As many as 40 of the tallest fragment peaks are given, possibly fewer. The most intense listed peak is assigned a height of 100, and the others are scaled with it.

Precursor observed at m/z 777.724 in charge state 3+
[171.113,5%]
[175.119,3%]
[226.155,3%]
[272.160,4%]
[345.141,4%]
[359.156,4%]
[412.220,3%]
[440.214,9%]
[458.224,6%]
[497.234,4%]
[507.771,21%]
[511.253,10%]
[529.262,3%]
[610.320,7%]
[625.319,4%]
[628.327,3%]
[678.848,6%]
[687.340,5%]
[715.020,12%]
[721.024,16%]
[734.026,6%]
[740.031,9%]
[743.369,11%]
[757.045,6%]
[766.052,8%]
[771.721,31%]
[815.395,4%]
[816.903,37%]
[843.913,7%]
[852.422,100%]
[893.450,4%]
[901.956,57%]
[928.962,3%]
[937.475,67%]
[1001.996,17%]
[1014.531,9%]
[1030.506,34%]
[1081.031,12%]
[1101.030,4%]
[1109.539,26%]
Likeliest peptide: LGTGEAVAFENIDKAPEERER
How sure: near certain, 99%
Explained intensity: 93%
Cleavages seen: 13 of 20
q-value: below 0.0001
Order not shown by the fragments: N11-D13, K14-A15, P16-E20
Marked peaks:
[171.113,5%] <b2+>
[175.119,3%] <y1+>
[226.155,3%] <unassigned>
[272.160,4%] <b3+>
[345.141,4%] <GTGE internal>
[359.156,4%] <TGEA internal>
[412.220,3%] <DKAP internal>
[440.214,9%] <b5-H2O+>
[458.224,6%] <b5+>
[497.234,4%] <unassigned>
[507.771,21%] <y8++>
[511.253,10%] <b6-H2O+>
[529.262,3%] <b6+>
[610.320,7%] <b7-H2O+>
[625.319,4%] <unassigned>
[628.327,3%] <b7+>
[678.848,6%] <y11++>
[687.340,5%] <y18+++>
[715.020,12%] <unassigned>
[721.024,16%] <y19+++>
[734.026,6%] <unassigned>
[740.031,9%] <y20+++>
[743.369,11%] <y12++>
[757.045,6%] <unassigned>
[766.052,8%] <unassigned>
[771.721,31%] <parent-H2O+++>
[815.395,4%] <y6+>
[816.903,37%] <y13++>
[843.913,7%] <y14-NH3++>
[852.422,100%] <y14++>
[893.450,4%] <y15-NH3++>
[901.956,57%] <y15++>
[928.962,3%] <y16-NH3++>
[937.475,67%] <y16++>
[1001.996,17%] <y17++>
[1014.531,9%] <y8+>
[1030.506,34%] <y18++>
[1081.031,12%] <y19++>
[1101.030,4%] <y20-NH3++>
[1109.539,26%] <y20++>

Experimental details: Sample details: material: cell lysate; treatment: vehicle (DMSO); time: 4 h. Proteins were subjected to digestion with trypsin. Mass spectrometer used: Orbitrap Fusion.